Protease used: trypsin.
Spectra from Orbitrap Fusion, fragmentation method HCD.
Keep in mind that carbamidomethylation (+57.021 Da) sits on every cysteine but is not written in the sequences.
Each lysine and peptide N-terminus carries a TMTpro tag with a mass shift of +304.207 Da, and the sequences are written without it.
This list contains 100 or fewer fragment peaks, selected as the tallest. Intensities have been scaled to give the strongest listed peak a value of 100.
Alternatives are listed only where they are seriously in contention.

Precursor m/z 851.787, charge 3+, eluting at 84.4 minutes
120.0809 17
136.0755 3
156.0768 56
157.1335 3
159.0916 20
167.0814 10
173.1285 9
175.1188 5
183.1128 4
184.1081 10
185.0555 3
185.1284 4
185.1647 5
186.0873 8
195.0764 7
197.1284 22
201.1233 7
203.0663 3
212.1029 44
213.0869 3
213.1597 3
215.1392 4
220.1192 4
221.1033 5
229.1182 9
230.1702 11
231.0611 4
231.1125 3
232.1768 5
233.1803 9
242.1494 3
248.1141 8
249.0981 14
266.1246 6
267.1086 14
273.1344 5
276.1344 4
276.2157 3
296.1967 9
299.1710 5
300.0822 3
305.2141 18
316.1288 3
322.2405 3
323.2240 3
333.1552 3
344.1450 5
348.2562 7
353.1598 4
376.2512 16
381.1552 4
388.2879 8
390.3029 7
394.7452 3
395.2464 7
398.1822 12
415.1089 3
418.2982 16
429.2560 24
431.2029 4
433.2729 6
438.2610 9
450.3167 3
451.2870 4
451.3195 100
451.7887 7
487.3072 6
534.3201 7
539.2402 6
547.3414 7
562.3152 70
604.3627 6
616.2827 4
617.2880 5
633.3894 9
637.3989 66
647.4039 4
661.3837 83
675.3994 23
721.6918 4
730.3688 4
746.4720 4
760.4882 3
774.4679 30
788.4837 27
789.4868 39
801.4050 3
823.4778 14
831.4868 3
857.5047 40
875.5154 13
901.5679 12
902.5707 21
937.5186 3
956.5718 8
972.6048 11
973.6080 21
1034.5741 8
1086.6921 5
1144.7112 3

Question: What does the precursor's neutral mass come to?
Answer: 2552.339 Da, the result of (m/z minus 1.00728) times 3.

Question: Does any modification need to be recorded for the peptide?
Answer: No modifications to list.

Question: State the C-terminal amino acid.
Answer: Lysine, written K.

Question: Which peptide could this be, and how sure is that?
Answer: AGEVITVLDDSDPNWWK - very high

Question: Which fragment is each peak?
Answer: imm. W = 159.0916, internal TV-CO = 173.1285, internal TV-H2O = 183.1128, internal PN-CO = 184.1081, internal DS-H2O = 185.0555, internal VI-CO = 185.1647, internal IT-H2O = 197.1284, internal TV = 201.1233, internal DS = 203.0663, internal PN = 212.1029, internal DP = 213.0869, internal VI = 213.1597, internal IT = 215.1392, internal EV = 229.1182, internal DD = 231.0611, cleaved tag = 305.2141, internal LDD = 344.1450, a1 = 348.2562, b1 = 376.2512, internal PNW = 398.1822, b2 = 433.2729, y1 = 451.3195, a3 = 534.3201, b3 = 562.3152, a4 = 633.3894, y2 = 637.3989, b4 = 661.3837, a5 = 746.4720, b5 = 774.4679, y3 = 823.4778, b6-H2O = 857.5047, b6 = 875.5154, y4 = 937.5186, b7-H2O = 956.5718, y5 = 1034.5741